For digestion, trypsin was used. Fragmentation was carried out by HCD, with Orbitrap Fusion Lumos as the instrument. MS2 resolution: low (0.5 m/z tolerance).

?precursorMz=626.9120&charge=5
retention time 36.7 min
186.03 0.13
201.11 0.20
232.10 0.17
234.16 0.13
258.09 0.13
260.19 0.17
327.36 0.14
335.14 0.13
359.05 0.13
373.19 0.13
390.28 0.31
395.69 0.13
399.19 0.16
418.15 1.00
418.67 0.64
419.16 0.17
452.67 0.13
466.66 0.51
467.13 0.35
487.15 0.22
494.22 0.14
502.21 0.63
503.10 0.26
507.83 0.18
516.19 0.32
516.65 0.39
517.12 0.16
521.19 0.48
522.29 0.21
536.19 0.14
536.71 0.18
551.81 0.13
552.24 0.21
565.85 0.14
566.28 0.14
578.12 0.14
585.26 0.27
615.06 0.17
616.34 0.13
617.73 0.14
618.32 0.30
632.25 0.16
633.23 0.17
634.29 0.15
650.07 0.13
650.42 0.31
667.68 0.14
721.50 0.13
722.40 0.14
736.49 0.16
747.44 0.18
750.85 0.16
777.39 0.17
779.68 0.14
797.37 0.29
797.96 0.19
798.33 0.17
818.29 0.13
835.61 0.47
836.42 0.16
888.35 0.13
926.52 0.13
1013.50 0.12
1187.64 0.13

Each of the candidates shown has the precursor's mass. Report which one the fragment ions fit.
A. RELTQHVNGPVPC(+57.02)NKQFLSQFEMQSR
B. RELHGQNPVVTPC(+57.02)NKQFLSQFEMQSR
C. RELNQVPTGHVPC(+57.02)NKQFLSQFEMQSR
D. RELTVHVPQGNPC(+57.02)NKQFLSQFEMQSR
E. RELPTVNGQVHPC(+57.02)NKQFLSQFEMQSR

Option B: RELHGQNPVVTPC(+57.02)NKQFLSQFEMQSR. b and y ions matched to peaks: 9 for A, 17 for B, 11 for C, 13 for D and 9 for E.

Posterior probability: 0.99
Peak identities:
* 373.19 = y3-NH3
* 390.28 = y3
* 399.19 = b3 or y6^2
* 418.15 = b7^2
* 466.66 = b8^2
* 516.65 = b9^2
* 521.19 = y4
* 522.29 = y4+i
* 536.19 = b4
* 565.85 = b10^2
* 616.34 = b11^2
* 650.42 = y5
* 721.50 = b6
* 797.37 = y6
* 835.61 = b7
* 836.42 = b7+i